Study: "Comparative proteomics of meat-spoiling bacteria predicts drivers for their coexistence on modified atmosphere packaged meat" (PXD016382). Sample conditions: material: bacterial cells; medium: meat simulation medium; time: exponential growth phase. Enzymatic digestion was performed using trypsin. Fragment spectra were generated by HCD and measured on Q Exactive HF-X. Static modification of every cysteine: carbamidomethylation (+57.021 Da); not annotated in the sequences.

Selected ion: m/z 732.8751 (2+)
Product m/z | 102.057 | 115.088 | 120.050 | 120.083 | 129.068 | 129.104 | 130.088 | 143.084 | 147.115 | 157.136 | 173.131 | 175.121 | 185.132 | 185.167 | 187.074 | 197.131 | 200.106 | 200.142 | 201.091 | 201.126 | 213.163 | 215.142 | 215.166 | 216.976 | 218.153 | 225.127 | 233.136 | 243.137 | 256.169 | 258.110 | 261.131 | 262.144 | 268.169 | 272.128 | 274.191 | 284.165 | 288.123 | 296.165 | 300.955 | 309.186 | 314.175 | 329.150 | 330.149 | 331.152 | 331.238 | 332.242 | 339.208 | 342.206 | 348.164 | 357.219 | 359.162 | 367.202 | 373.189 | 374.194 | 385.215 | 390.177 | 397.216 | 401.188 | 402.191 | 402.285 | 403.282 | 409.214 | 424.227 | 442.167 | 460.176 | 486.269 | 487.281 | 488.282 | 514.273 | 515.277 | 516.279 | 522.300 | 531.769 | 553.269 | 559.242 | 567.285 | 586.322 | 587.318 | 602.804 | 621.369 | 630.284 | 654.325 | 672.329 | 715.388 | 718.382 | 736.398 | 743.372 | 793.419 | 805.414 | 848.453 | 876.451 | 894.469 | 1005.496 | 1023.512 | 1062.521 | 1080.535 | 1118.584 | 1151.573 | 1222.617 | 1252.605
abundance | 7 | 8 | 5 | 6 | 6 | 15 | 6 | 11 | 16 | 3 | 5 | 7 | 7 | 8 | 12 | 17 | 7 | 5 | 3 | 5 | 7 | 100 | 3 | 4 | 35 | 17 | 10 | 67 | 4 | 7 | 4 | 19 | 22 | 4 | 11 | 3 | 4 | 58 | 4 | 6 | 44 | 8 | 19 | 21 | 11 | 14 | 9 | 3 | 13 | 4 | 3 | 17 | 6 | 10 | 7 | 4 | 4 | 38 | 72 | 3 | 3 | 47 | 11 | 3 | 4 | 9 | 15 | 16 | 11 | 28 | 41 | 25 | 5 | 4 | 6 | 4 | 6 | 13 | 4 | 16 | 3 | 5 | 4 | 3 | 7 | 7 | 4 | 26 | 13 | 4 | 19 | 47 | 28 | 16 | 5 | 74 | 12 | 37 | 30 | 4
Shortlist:
  ELAAGETGDVIFDK [99%]
Modified residues: none | Precursor mass error: +14.5 ppm | Share of listed intensity explained: 61% | Cleavages seen: 12 of 13 | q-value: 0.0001 | Source protein: Alanine--tRNA ligase (alaS, A0A1D2KAI1) | Position in protein: 487-500 | Species: Brochothrix thermosphacta
Fragment assignments: 147.12 = y1 | 262.14 = y2 | 409.21 = y3 | 522.30 = y4 | 621.37 = y5 | 736.40 = y6 | 793.42 = y7 | 397.22 = y7^2 | 894.47 = y8 | 1023.51 = y9 | 1080.54 = y10 | 1151.57 = y11 | 1222.62 = y12 | 243.14 = b2 | 314.18 = b3 | 385.22 = b4 | 672.33 = b7 | 129.10 = y1-H2O | 130.09 = y1-NH3 | 718.38 = y6-H2O | 876.45 = y8-H2O | 1005.50 = y9-H2O | 1062.52 = y10-H2O | 531.77 = y10-H2O^2 | 567.29 = y11-H2O^2 | 602.80 = y12-H2O^2 | 225.13 = b2-H2O | 296.17 = b3-H2O | 367.20 = b4-H2O | 424.23 = b5-H2O | 553.27 = b6-H2O | 654.33 = b7-H2O | 102.06 = a1 | 215.14 = a2 | 357.22 = a4 | 115.09 = int(AA-CO) | 129.07 = int(AG) | 143.08 = int(AA) | 157.14 = int(LA-CO) | 185.13 = int(LA) | 185.17 = int(VI-CO) | 187.07 = int(GE) | 200.11 = int(AAG) | 213.16 = int(VI) | 256.17 = int(LAA) | 258.11 = int(AGE) | 272.13 = int(GDV) | 288.12 = int(GET) | 329.15 = int(AAGE) | 359.16 = int(AGET) | 120.08 = imm F